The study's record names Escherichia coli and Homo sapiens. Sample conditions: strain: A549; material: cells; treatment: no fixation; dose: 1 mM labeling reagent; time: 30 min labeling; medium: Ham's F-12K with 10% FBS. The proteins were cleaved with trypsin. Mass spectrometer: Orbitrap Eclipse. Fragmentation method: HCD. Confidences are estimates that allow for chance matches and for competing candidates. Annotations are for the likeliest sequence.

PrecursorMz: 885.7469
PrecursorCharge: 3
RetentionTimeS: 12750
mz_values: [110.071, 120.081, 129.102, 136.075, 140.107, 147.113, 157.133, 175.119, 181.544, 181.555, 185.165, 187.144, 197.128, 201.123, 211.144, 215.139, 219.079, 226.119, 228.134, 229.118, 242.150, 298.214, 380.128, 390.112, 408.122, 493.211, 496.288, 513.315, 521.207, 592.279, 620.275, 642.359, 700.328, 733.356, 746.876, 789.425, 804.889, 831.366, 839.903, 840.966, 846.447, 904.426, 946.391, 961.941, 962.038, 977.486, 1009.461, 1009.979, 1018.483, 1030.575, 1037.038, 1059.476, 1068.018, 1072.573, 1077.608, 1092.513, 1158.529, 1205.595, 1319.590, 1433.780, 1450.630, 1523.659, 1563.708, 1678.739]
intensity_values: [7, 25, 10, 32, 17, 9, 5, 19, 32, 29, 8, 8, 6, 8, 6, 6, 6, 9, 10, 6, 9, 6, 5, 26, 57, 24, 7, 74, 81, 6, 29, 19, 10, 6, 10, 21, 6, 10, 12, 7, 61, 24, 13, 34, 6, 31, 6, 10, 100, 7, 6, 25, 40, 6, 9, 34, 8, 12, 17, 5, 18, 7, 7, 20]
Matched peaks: 175.12 is y1 +R, 513.32 is y4 +PQI, 642.36 is y5 +E, 789.43 is y6 +F, 846.45 is y7 +G, 977.49 is y8 +M, 1092.51 is y9 +D, 1205.60 is y10 +L, 746.88 is y12++ +RM, 839.90 is y14++ +AD, 904.43 is y15++ +E, 961.94 is y16++ +D, 1018.48 is y17++ +L, 1068.02 is y18++ +V, 408.12 is b3 +C(pyrocam)TY, 521.21 is b4 +L, 620.28 is b5 +V, 733.36 is b6 +L, 1319.59 is b11, 1450.63 is b12 +M, 1563.71 is b13 +L, 1678.74 is b14 +D, 496.29 is y4-NH3, 390.11 is b3-H2O, 831.37 is b14-NH3++, 380.13 is a3, 493.21 is a4, 592.28 is a5, 201.12 is int. LD-CO, 226.12 is int. PQ, 229.12 is int. LD, 242.15 is int. QI, 120.08 is immonium F, 136.08 is immonium Y
Peptide matches:
- C(pyrocam)TYLVLDEADRMLDMGFEPQIR (confidence 0.70)
- another sequence or form (confidence 0.30)